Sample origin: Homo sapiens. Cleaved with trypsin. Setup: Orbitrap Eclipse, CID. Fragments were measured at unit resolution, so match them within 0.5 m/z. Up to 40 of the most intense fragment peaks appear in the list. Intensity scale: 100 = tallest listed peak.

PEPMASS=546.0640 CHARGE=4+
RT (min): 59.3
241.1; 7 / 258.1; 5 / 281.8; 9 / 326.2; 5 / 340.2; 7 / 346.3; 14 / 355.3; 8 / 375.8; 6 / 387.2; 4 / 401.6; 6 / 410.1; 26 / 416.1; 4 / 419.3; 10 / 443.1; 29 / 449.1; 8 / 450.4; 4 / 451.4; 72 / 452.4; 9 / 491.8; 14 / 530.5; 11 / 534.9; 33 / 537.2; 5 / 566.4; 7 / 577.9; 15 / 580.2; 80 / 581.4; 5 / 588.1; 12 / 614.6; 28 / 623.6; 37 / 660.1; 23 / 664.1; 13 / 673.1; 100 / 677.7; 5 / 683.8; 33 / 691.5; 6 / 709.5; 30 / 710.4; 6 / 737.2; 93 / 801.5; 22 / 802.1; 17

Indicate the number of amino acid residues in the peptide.
The peptide is 13 residues long.

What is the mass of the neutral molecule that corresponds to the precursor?
Computed: 2180.227 Da. Method: (m/z − 1.00728) × 4.

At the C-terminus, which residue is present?
Lysine, symbol K.

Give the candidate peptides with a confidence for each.
[TMTpro]-ELRDQIVSVQEEK[TMTpro] [99%]

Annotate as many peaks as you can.
451.4 is y1, 709.5 is y3, 355.3 is y3^2, 419.3 is y4^2, 530.5 is b6^2, 623.6 is b8^2, 673.1 is b9^2, 737.2 is b10^2, 691.5 is y3-H2O, 614.6 is b8-H2O^2, 664.1 is b9-H2O^2, 580.2 is b7^2 or y2, 801.5 is b11^2 or b4-NH3, 452.4 is y1 M+1, 710.4 is y3 M+1

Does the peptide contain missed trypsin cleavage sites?
Yes: after R3 (1 in all).

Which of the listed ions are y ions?
y1, y3 and y4.